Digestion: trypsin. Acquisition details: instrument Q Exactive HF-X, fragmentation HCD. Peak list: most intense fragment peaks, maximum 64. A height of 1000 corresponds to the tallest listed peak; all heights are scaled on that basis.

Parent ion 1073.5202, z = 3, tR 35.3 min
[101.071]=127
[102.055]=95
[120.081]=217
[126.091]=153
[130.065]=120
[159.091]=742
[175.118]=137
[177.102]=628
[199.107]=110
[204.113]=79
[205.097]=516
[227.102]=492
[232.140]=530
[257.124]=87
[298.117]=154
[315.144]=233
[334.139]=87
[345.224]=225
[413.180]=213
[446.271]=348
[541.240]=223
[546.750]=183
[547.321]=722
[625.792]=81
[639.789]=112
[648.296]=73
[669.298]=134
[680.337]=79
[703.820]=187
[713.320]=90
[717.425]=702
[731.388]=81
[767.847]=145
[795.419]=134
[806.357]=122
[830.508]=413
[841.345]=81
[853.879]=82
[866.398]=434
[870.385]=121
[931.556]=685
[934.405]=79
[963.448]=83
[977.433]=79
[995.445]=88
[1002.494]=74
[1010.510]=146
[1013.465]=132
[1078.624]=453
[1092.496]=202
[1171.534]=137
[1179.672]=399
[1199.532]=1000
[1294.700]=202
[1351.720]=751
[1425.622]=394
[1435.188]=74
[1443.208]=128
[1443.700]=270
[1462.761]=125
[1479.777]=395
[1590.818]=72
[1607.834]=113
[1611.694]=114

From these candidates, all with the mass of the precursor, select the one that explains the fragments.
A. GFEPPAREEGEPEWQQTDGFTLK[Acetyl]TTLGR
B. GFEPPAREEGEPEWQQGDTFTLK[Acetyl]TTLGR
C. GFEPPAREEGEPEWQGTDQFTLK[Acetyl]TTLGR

The answer is B.

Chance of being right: 99%
Marked peaks: b11 = 1199.532, y12 = 1351.720, immonium W = 159.091, y5 = 547.321, y6 = 717.425, y8 = 931.556, a2 = 177.102, y2 = 232.140, b2 = 205.097, EP internal = 227.102, y9 = 1078.624, y7 = 830.508, y10 = 1179.672, y13 = 1479.777, b13 = 1425.622, y4 = 446.271, y25++ isotope = 1443.700, WQ internal = 315.144, y3 = 345.224, PEWQ internal = 541.240, immonium F = 120.081, b4-H2O = 413.180, y11 = 1294.700, immonium K(ac)-NH3 = 126.091, y17++ = 1010.510, y1 = 175.118, a11 = 1171.534, y14-H2O++ = 795.419, PEWQQ internal = 669.298, b9 = 1013.465, y25++ = 1443.208, immonium Q = 101.071, y13-NH3 = 1462.761, b14++ = 806.357, b15++ = 870.385, b14 = 1611.694, y14 = 1607.834, b12-H2O++ = 639.789, EP-CO internal = 199.107, immonium E = 102.055, b13++ = 713.320, b3 = 334.139, QQ internal = 257.124, y13-H2O++ = 731.388, b16++ = 934.405, PPAREE internal = 680.337, y14-NH3 = 1590.818